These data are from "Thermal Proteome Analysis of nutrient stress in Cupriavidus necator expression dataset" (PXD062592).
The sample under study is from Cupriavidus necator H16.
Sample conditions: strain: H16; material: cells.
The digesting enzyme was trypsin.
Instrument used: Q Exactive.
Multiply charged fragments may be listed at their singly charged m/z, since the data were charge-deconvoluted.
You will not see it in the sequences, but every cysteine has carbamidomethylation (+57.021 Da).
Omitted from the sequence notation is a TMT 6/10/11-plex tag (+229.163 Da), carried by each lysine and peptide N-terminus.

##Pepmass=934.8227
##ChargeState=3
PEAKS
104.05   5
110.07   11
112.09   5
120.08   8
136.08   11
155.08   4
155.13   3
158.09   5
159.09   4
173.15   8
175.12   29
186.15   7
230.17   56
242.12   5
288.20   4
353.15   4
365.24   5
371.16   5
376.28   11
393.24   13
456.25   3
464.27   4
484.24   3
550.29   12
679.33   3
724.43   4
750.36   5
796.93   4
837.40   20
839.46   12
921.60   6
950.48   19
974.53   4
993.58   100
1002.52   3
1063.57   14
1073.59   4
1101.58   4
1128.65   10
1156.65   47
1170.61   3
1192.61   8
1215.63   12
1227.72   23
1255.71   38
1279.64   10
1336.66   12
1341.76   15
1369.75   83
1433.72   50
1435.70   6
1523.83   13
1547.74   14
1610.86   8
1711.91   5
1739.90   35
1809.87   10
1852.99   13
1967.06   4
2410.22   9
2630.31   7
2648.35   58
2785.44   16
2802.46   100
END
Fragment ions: 104.05 immonium M; 112.09 immonium R-NH3; 136.08 immonium Y; 155.08 PG internal; 158.09 y1-NH3; 175.12 y1; 230.17 whole tag; 242.12 PGS internal; 288.20 y2; 365.24 a1; 371.16 PGSE internal; 393.24 b1; 464.27 b2; 484.24 PGSEI internal; 550.29 y4; 679.33 y5; 750.36 y6; 796.93 b11-H2O++; 837.40 y7; 950.48 y8; 974.53 b14-H2O++; 993.58 b5; 1063.57 y9; 1128.65 a6; 1156.65 b6; 1192.61 y10; 1227.72 a7; 1255.71 b7; 1279.64 y11; 1336.66 y12; 1341.76 a8; 1369.75 b8; 1433.72 y13; 1523.83 b10; 1547.74 y14; 1610.86 b11; 1711.91 a12; 1739.90 b12; 1809.87 y16; 1852.99 b13; 2410.22 y20; 2802.46 precursor
Ranked matches:
#1 YAGKDYVNPGSEILSAEMMLR (0.99)
Mods: only the fixed ones
Theoretical neutral mass: 2801.4498 Da
Bond coverage: 17 of 20
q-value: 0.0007
Protein: Isocitrate dehydrogenase [NADP] (icd1, Q0K790)
Residues: 345-365